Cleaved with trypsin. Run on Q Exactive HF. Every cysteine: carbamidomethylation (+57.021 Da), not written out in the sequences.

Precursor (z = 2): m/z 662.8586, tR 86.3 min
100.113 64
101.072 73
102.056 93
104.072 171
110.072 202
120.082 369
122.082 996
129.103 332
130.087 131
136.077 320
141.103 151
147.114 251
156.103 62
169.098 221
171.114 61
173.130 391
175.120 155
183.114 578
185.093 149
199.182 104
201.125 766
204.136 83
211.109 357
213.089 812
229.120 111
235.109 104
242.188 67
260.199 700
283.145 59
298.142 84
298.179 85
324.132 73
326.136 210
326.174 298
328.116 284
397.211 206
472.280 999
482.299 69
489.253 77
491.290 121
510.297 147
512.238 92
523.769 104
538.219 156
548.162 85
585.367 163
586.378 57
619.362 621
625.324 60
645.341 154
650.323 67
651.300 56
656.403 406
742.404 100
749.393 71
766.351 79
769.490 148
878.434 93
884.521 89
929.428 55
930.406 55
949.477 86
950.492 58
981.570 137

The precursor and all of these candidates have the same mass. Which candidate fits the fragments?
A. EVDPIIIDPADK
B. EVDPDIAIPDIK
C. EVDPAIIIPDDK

Option B.

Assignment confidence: very strong, 99%
Matched peaks: 102.056 [a1], 129.103 [y1-H2O], 130.087 [y1-NH3], 147.114 [y1], 201.125 [a2], 211.109 [b2-H2O], 229.120 [b2], 242.188 [y2-H2O], 260.199 [y2], 326.136 [b3-H2O], 326.174 [int PDI], 328.116 [int DPD], 397.211 [int PDIA], 472.280 [y4], 491.290 [y9 2+], 510.297 [int PDIAI], 538.219 [b5-H2O], 585.367 [y5], 651.300 [b6-H2O], 656.403 [y6], 769.490 [y7], 884.521 [y8], 950.492 [b9], 981.570 [y9]
Further peaks fit a co-eluting peptide: RPFLNGGVTPAEVDTMVGK (3+), giving 204.136 [y2], 650.323 [y6], 742.404 [b7], 749.393 [y7], 878.434 [y8], 949.477 [y9]